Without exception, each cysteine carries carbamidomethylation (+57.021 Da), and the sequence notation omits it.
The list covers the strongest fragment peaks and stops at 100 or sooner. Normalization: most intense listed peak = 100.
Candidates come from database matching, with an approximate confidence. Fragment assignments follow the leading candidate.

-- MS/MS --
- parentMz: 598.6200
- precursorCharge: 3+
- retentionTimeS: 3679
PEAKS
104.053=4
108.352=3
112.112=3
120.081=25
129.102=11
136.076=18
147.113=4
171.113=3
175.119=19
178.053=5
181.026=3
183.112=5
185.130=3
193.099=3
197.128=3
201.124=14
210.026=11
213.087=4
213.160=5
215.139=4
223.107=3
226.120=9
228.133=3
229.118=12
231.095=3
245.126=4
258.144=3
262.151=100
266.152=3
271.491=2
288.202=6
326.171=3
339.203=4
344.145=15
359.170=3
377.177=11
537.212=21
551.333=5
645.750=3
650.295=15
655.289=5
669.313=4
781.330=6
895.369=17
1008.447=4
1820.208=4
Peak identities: 104.053: Imm-M, 175.119: y1, 201.124: a2, 213.087: int ET-H2O, 213.160: int VI, 228.133: int IN, 229.118: b2, 231.095: int ET, 245.126: y2-NH3, 262.151: y2, 344.145: b3, 359.170: y3-H2O, 377.177: y3, 537.212: y4, 650.295: y5, 669.313: y11++, 781.330: y6, 895.369: y7, 1008.447: y8
Call: IDDIETVINMLCN(deam)SR
Certainty: 0.99
Modifications: deamidation on N13
Chemical formula: C73H124N20O28S2
Calculated mass: 1792.8335 Da
Intensity explained: 63%
Bonds covered: 11 of 14
Protein match: Sperm equatorial segment protein 1 (SPESP1, Q6UW49)
Measured neutral mass: 1792.838 Da
Residues the ladder does not order: I1-D2, E5-V7

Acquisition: Species of origin: Homo sapiens. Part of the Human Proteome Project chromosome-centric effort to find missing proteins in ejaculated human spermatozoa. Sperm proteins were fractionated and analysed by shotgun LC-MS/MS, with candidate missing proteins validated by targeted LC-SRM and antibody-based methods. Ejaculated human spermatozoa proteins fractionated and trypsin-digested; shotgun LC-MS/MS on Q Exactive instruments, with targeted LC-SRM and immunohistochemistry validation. Experimental condition: material: ejaculated spermatozoa. Proteolysis: trypsin. Frag. method: HCD.